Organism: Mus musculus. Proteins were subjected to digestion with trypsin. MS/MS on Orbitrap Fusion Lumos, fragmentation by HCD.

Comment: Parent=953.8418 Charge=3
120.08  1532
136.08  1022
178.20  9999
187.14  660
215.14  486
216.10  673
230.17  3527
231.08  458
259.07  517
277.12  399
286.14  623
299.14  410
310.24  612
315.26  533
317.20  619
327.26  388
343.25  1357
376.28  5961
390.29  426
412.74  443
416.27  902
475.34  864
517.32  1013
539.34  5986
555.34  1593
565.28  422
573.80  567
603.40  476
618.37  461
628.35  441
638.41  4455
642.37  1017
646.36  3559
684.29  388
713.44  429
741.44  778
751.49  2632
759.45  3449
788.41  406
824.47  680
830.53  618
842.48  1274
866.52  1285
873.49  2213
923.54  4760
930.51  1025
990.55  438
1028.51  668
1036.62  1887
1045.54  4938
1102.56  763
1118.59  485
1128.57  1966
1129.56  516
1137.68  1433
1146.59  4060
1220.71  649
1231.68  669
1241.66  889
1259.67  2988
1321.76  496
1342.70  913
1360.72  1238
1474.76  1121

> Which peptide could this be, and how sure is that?
(+229.16)-SVTELNGDTITNTM(+15.99)TLGDIVYK(+229.16) (confidence 99%)

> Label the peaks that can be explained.
136.08  Y immonium
187.14  internal-TI-CO
215.14  internal-TI
216.10  internal-TN
230.17  tag ion
286.14  internal-LGD
317.20  b1
376.28  y1
416.27  b2
517.32  b3
539.34  y2
618.37  a4
628.35  b4-H2O
638.41  y3
646.36  b4
741.44  b5-H2O
751.49  y4
759.45  b5
866.52  y5
873.49  b6
923.54  y6
930.51  b7
1028.51  b8-NH3
1036.62  y7
1045.54  b8
1118.59  a9
1128.57  b9-H2O
1129.56  b9-NH3
1137.68  y8
1146.59  b9
1220.71  y9-CH4SO
1231.68  a10
1241.66  b10-H2O
1259.67  b10
1321.76  y10-CH4SO
1342.70  b11-H2O
1360.72  b11
1474.76  b12

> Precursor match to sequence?
Calc. m/z 953.8402, error +1.6 ppm.

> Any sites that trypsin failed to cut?
No, none.